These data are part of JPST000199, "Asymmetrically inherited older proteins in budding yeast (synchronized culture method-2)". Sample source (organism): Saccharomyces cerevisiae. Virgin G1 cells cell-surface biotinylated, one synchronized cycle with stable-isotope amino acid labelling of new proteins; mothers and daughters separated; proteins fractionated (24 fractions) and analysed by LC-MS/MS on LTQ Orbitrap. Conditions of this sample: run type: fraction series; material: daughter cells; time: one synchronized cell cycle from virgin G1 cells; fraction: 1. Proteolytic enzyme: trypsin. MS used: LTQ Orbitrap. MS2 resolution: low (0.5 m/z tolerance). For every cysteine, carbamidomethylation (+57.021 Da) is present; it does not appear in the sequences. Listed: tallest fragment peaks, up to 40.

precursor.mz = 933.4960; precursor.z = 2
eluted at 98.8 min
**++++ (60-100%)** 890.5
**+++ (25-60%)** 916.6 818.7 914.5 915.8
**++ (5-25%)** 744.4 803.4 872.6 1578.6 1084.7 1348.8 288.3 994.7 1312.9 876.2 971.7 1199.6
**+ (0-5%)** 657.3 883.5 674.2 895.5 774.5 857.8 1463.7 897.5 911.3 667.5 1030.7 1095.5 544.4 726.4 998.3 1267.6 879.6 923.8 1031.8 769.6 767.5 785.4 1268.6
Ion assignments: {"y2": 288.3, "y6": 744.4, "y7": 872.6, "y8": 971.7, "y9": 1084.7, "y10": 1199.6, "y11": 1312.9, "y14²⁺": 818.7, "y15²⁺": 876.2, "b6": 667.5, "b8": 895.5, "b9": 994.7, "b12": 1348.8, "b13": 1463.7, "b14": 1578.6, "y6-H2O": 726.4}
Interpretation: DDPLILDLVKPEDDIR
Chance of being right: 0.99
Formula: C82H136N20O29
Monoisotopic mass: 1864.9782 Da
Precursor mass error: -0.4 ppm
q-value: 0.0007
From protein: U3 small nucleolar RNA-associated protein 22 (UTP22, P53254)
Residues: 972-987
Protein's organism: Saccharomyces cerevisiae
Precursor neutral mass: 1864.977 Da
Order not shown by the fragments: P3-I5, P11-E12, I15-R16